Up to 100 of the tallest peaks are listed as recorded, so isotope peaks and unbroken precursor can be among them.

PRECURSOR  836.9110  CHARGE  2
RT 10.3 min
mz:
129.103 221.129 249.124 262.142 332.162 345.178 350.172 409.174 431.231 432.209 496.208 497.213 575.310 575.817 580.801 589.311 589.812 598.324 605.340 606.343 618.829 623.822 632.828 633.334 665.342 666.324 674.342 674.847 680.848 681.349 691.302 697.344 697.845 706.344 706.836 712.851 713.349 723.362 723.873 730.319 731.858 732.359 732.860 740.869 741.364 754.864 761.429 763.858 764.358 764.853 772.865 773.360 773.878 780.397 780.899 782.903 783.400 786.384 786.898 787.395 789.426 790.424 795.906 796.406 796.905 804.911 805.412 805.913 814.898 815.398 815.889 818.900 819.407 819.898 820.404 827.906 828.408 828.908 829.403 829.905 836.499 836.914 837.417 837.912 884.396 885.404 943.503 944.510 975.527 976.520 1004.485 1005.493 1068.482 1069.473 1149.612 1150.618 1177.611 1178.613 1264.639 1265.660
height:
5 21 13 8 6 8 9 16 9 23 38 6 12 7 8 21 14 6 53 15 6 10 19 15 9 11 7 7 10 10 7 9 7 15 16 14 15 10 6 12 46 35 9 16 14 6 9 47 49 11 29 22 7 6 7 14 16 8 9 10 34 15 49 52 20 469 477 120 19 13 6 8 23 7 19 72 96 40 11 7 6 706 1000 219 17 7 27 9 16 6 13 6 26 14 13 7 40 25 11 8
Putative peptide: TFTVRPSPGPHSM(+15.99)DK
Confidence in the match: high
Other candidates: nothing close
Modifications: oxidation on M13; Chemical formula: C72H113N21O23S; Precursor error: +2.1 ppm; Intensity explained: 86%; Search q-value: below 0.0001; Protein match: Small ribosomal subunit protein eS4 (rps4e, P62428); Protein positions: 27-41; Order not fixed by the main ion series: V4-R5, P6-S7, P8-G9, P10-H11
What each peak is: 262.142 = y2, 409.174 = y3, 496.208 = y4, 730.319 = y6, 884.396 = y8, 1068.482 = y10, 712.851 = y13²⁺, 786.384 = y14²⁺, 249.124 = b2, 350.172 = b3, 605.340 = b5, 789.426 = b7, 943.503 = b9, 1177.611 = b11, 589.311 = b11²⁺, 1264.639 = b12, 632.828 = b12²⁺, 706.344 = b13²⁺, 763.858 = b14²⁺, 129.103 = y1-H2O, 345.178 = y3-CH4SO, 432.209 = y4-CH4SO, 666.324 = y6-CH4SO, 1004.485 = y10-CH4SO, 332.162 = b3-H2O, 431.231 = b4-H2O, 580.801 = b11-NH3²⁺, 623.822 = b12-H2O²⁺, 697.344 = b13-H2O²⁺, 221.129 = a2, 761.429 = a7, 1149.612 = a11, 804.911 = precursor-CH4SO²⁺, 827.906 = precursor-H2O²⁺, 836.914 = precursor²⁺, 497.213 = y4 isotope, 589.812 = b11²⁺ isotope, 606.343 = b5 isotope, 633.334 = b12²⁺ isotope, 697.845 = b13-H2O²⁺ isotope, 713.349 = y13²⁺ isotope, 764.358 = b14²⁺ isotope, 764.853 = b14²⁺ 2nd isotope, 790.424 = b7 isotope, 805.412 = precursor-CH4SO²⁺ isotope, 805.913 = precursor-CH4SO²⁺ 2nd isotope, 828.408 = precursor-H2O²⁺ isotope, 828.908 = precursor-H2O²⁺ 2nd isotope, 829.403 = precursor-H2O²⁺ 3rd isotope, 837.417 = precursor²⁺ isotope, 837.912 = precursor²⁺ 2nd isotope, 885.404 = y8 isotope, 944.510 = b9 isotope, 1005.493 = y10-CH4SO isotope, 1150.618 = a11 isotope, 1178.613 = b11 isotope

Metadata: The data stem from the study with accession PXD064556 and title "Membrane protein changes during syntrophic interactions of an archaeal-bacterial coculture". The study covers Nitratidesulfovibrio vulgaris str. Hildenborough and Methanococcus maripaludis S2. Conditions of this sample: treatment: monoculture; material: whole cells; medium: CCMA medium, anaerobic, 37 °C; time: stationary phase. Protease for the digest: trypsin. Acquisition details: instrument Orbitrap Exploris 480, fragmentation HCD.